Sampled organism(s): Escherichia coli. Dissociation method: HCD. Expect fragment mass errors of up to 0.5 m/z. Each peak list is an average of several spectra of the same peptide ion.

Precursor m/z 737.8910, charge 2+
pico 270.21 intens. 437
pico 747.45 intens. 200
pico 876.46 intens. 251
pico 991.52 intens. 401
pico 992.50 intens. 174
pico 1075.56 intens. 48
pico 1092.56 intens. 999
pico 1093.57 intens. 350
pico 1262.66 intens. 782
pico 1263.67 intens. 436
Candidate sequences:
1) VIGITN(deam)EEAISTAR (prob. 90%)
Molecular formula: C62H107N17O24; Theoretical neutral mass: 1473.7675 Da; Bond coverage: 6 of 13; Order taken from the database: V1-I2, E8-R14
Marked peaks:
* 270.21 = b3
* 747.45 = y7
* 876.46 = y8
* 991.52 = y9
* 992.50 = y9 iso1
* 1075.56 = y10-NH3
* 1092.56 = y10
* 1093.57 = y10 iso1
* 1262.66 = y12
* 1263.67 = y12 iso1